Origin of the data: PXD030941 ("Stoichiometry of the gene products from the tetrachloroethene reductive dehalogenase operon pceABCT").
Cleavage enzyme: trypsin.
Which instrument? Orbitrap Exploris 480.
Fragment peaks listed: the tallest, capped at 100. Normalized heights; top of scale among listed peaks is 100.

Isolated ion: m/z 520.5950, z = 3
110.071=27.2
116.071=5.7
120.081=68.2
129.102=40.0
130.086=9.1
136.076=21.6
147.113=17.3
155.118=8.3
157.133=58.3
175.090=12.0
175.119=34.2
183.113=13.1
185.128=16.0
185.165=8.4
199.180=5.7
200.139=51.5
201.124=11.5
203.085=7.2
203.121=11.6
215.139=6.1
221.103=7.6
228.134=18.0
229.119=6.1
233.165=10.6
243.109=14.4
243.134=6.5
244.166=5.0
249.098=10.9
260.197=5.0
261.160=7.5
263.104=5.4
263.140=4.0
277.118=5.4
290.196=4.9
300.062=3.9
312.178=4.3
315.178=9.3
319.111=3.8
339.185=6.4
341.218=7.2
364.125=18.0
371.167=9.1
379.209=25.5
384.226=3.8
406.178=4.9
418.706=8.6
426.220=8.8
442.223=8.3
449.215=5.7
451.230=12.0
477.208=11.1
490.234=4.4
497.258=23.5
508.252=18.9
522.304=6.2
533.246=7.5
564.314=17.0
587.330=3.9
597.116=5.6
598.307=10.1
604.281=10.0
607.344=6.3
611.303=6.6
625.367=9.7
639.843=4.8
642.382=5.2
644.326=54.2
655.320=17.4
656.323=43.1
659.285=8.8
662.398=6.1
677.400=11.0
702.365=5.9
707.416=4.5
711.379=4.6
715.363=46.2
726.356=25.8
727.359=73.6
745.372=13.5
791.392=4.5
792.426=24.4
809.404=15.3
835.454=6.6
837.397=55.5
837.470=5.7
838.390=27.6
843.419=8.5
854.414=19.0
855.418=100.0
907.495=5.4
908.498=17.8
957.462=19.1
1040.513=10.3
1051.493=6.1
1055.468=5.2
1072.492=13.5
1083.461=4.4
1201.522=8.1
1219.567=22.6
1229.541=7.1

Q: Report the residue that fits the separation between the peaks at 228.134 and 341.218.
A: The match is leucine or isoleucine (L/I): gap 113.084, residue mass 113.084.

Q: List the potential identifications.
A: NLIFDNQAFANHR, probability 0.99

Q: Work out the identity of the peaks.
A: imm F at 120.08, y(5) at 644.33, a(2) at 200.14, y(6) at 715.36, y(1) at 175.12, imm H at 110.07, y(4) at 497.26, y(10) at 1219.57, y(8) at 957.46, b(2) at 228.13, y(9) at 1072.49, y(3) at 426.22, y(7) at 843.42, b(3) at 341.22, y(9)-NH3 at 1055.47, y(2) at 312.18

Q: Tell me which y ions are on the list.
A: y1, y2, y3, y4, y5, y6, y7, y8, y9 and y10.

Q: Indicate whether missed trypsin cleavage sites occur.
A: None present.

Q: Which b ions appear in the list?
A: b2 and b3.

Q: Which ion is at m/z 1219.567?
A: The signal at m/z 1219.567 is annotated y(10): the last 10 residues (FDNQAFANHR), charge 1+.